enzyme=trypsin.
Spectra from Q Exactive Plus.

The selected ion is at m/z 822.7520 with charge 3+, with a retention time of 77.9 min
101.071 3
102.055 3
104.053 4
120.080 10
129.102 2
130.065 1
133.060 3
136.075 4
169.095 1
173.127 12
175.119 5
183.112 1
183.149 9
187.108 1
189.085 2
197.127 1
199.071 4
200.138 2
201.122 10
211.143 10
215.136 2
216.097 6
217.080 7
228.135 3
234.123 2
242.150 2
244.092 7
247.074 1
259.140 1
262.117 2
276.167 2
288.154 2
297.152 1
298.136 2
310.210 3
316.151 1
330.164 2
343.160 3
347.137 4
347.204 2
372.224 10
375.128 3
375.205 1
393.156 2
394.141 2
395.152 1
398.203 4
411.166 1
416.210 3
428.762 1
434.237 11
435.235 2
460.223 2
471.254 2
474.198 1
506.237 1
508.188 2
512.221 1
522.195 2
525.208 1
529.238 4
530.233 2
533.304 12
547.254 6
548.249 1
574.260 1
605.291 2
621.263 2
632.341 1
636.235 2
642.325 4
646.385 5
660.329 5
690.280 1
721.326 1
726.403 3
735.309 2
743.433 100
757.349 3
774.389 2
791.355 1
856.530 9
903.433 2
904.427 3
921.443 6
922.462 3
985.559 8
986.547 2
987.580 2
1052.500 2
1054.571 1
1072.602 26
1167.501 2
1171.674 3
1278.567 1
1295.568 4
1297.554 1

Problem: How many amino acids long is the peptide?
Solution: Number of residues: 22.

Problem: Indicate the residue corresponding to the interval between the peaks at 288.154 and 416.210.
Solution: The gap is 128.056, which matches glutamine (Q), residue mass 128.059.

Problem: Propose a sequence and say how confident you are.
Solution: {"SLSQMLNFMDQVSEIPLVSATR": "high, 99%"}

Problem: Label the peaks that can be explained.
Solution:
- 175.12: y(1)
- 276.17: y(2)
- 347.20: y(3)
- 434.24: y(4)
- 533.30: y(5)
- 646.39: y(6)
- 743.43: y(7)
- 372.22: y(7)^2
- 856.53: y(8)
- 428.76: y(8)^2
- 985.56: y(9)
- 1072.60: y(10)
- 1171.67: y(11)
- 201.12: b(2)
- 288.15: b(3)
- 416.21: b(4)
- 547.25: b(5)
- 660.33: b(6)
- 774.39: b(7)
- 921.44: b(8)
- 1052.50: b(9)
- 1167.50: b(10)
- 1295.57: b(11)
- 259.14: y(2)-NH3
- 726.40: y(7)-NH3
- 1054.57: y(10)-H2O
- 183.11: b(2)-H2O
- 398.20: b(4)-H2O
- 529.24: b(5)-H2O
- 530.23: b(5)-NH3
- 642.33: b(6)-H2O
- 757.35: b(7)-NH3
- 903.43: b(8)-H2O
- 904.43: b(8)-NH3
- 1278.57: b(11)-NH3
- 173.13: a(2)
- 632.34: a(6)
- 169.10: internal-VS-H2O
- 183.15: internal-IP-CO
- 187.11: internal-VS
- 189.09: internal-SE-CO
- 199.07: internal-SE-H2O
- 200.14: internal-LN-CO
- 211.14: internal-IP
- 216.10: internal-SQ
- 217.08: internal-SE
- 228.14: internal-LN
- 234.12: internal-NF-CO
- 244.09: internal-DQ
- 247.07: internal-MD
- 262.12: internal-NF
- 310.21: internal-PLV
- 316.15: internal-VSE
- 330.16: internal-SEI
- 343.16: internal-DQV
- 347.14: internal-SQM
- 375.21: internal-LNF
- 393.16: internal-NFM
- 394.14: internal-FMD
- 460.22: internal-LSQM
- 474.20: internal-MDQV
- 508.19: internal-NFMD
- 101.07: imm(Q)
- 102.06: imm(E)
- 104.05: imm(M)
- 120.08: imm(F)